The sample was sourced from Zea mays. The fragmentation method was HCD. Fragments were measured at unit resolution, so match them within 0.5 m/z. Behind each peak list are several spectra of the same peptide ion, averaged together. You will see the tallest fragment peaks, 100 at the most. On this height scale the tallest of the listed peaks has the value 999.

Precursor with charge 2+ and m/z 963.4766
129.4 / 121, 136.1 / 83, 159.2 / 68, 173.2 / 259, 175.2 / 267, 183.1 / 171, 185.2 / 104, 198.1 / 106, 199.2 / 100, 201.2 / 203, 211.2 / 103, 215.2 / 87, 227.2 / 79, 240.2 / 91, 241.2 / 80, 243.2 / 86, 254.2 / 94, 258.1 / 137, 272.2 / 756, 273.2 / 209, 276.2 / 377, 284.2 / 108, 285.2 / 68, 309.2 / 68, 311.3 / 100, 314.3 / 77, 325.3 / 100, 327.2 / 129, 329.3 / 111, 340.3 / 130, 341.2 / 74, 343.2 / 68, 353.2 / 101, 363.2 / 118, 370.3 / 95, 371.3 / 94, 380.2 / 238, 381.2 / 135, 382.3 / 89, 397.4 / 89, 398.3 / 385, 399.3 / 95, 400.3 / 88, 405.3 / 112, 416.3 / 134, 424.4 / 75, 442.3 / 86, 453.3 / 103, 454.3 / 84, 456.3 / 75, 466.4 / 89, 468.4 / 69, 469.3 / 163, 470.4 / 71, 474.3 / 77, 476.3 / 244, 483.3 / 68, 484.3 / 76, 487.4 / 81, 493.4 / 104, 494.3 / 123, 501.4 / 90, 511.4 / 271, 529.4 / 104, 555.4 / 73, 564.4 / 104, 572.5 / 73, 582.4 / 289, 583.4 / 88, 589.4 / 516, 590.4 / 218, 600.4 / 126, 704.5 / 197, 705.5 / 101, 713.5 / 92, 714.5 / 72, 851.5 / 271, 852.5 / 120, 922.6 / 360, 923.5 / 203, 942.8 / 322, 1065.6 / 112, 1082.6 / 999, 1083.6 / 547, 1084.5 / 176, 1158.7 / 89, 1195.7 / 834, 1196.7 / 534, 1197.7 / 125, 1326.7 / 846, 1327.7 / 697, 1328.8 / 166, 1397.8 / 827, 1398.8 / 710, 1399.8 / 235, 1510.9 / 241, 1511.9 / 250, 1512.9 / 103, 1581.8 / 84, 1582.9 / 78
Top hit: SLGSALAMLC[Carbamidomethyl]AFDIAETR, very strong, 99%
Chemical formula: C82H136N22O27S2
Matched intensity: 64%
Order not shown by the fragments: S1-L2
Peak assignments:
a2	173.2
y1	175.2
b2-H2O	183.1
b2	201.2
b3-H2O	240.2
b3	258.1
y2	276.2
b4-H2O	327.2
b5-H2O	398.3
b5-H2O iso1	399.3
y3	405.3
b5	416.3
y4	476.3
a6	501.4
b6-H2O	511.4
b6	529.4
b7-H2O	582.4
b7-H2O iso1	583.4
y5	589.4
y5 iso1	590.4
b7	600.4
y6	704.5
y6 iso1	705.5
b8-H2O	713.5
y7	851.5
y7 iso1	852.5
y8	922.6
y8 iso1	923.5
y9	1082.6
y9 iso1	1083.6
y10	1195.7
y10 iso1	1196.7
y11	1326.7
y11 iso1	1327.7
y12	1397.8
y12 iso1	1398.8
y13	1510.9
y13 iso1	1511.9
y14	1581.8
y14 iso1	1582.9